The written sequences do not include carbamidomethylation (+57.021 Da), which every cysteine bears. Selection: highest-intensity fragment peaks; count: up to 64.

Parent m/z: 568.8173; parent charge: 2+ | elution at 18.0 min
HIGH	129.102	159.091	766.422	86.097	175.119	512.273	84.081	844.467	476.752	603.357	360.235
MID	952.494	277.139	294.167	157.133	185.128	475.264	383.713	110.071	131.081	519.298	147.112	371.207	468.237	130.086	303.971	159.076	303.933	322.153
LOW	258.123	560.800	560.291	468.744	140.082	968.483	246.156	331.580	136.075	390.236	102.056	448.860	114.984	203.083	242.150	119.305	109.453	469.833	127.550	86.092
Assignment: IAWYKDGKR
Match probability: 90%
Other contenders: none
Molecular formula: C53H81N15O13; Error: +5.5 ppm; Cleavages seen: 7 of 8; From protein: Titin (Ttn, A2ASS6); Organism: Mus musculus; Residues whose order the peaks leave open: G7-K8
What each peak is: 84.08 (immonium K-NH3), 86.10 (immonium L/I), 136.08 (immonium Y), 157.13 (a2), 159.09 (immonium W), 175.12 (y1), 185.13 (b2), 258.12 (int. AW), 360.24 (y3), 371.21 (b3), 383.71 (y6++), 468.24 (y7-NH3++), 475.26 (y4), 476.75 (y7++), 512.27 (y8++), 603.36 (y5), 766.42 (y6), 952.49 (y7)

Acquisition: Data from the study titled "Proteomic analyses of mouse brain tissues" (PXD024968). The sample material stems from Mus musculus. Protease for the digest: trypsin. Instrument: Q Exactive HF, HCD.